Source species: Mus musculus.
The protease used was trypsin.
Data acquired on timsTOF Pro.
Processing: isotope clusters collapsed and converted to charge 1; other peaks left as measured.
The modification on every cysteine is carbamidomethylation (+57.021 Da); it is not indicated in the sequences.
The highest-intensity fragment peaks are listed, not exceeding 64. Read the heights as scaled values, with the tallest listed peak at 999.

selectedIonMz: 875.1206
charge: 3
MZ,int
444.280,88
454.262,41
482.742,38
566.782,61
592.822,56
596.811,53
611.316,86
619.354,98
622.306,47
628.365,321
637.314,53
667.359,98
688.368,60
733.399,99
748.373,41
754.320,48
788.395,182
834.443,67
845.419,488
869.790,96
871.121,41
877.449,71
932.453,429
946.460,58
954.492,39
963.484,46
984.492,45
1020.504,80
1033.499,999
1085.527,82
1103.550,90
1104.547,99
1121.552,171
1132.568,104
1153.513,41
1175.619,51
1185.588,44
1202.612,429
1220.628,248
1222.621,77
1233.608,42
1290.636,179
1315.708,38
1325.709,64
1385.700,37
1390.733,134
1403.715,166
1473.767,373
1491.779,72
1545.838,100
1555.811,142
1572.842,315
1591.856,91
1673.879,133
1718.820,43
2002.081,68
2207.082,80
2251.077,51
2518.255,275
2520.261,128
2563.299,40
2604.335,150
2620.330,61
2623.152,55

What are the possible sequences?
1. AHSPILNTEGTVIGTVTSGCPSPSLK - 99%

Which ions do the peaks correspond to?
  444.280 y_4
  628.365 y_6
  788.395 y_7
  845.419 y_8
  932.453 y_9
  1033.499 y_10
  1132.568 y_11
  566.782 y_11²⁺
  1233.608 y_12
  1290.636 y_13
  1403.715 y_14
  619.354 b_6
  733.399 b_7
  834.443 b_8
  963.484 b_9
  1020.504 b_10
  1121.552 b_11
  1220.628 b_12
  667.359 b_13²⁺
  1390.733 b_14
  1491.779 b_15
  637.314 y_13-NH3²⁺
  1385.700 y_14-H2O
  946.460 b_9-NH3
  1103.550 b_11-H2O
  1104.547 b_11-NH3
  1202.612 b_12-H2O
  1315.708 b_13-H2O
  1473.767 b_15-H2O
  1572.842 b_16-H2O
  1673.879 b_17-H2O